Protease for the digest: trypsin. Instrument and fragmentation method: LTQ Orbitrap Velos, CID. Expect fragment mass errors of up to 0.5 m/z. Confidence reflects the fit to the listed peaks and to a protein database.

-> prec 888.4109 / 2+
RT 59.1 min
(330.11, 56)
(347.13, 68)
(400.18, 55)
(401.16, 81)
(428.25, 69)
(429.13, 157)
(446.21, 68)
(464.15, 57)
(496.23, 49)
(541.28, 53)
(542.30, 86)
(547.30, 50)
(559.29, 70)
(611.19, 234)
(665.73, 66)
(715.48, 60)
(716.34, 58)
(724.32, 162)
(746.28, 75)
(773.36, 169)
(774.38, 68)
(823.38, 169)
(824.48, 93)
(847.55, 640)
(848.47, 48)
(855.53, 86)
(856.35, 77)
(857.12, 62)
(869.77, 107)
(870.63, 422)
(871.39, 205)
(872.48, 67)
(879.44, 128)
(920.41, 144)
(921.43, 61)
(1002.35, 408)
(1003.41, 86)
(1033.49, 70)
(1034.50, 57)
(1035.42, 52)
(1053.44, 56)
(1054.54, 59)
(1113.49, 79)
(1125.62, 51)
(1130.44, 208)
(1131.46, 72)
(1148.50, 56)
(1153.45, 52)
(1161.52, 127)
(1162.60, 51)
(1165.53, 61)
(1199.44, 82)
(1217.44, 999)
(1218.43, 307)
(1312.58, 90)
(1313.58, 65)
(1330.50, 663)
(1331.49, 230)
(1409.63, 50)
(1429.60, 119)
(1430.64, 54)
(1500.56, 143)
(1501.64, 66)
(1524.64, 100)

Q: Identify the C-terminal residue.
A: It is lysine (K).

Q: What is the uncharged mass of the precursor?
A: By the relation M = (m/z − 1.00728) × 2, M is 1774.807 Da.

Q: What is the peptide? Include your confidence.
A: {"QFAVLSQDYIM(ox)DDSK": "secure, 99%"}

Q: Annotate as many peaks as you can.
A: 464.15: y4, 611.19: y5 +M(ox), 724.32: y6 +I, 1002.35: y8 +DY, 1130.44: y9 +Q, 1217.44: y10 +S, 1330.50: y11 +L, 665.73: y11 2+, 1429.60: y12 +V, 715.48: y12 2+, 1500.56: y13 +A, 347.13: b3 +QFA, 446.21: b4 +V, 559.29: b5 +L, 774.38: b7 +SQ, 1165.53: b10 +DYI, 1312.58: b11 +M(ox), 1113.49: y9-NH3, 1199.44: y10-H2O, 330.11: b3-NH3, 428.25: b4-H2O, 429.13: b4-NH3, 541.28: b5-H2O, 542.30: b5-NH3, 1148.50: b10-NH3, 1409.63: b12-H2O, 1524.64: b13-H2O, 746.28: a7, 879.44: prec-H2O 2+, 1003.41: y8 13C, 1131.46: y9 13C, 1218.43: y10 13C, 1331.49: y11 13C, 1430.64: y12 13C, 1501.64: y13 13C

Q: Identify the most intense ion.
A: The ion y10 accounts for m/z 1217.44: the last 10 residues (SQDYIMDDSK), charge 1+.

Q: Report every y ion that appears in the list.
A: y4, y5, y6, y8, y9, y10, y11, y12 and y13.

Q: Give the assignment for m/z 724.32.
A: m/z 724.32: y6, the last 6 residues (IMDDSK), charge 1+.

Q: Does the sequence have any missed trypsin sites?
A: The peptide contains none.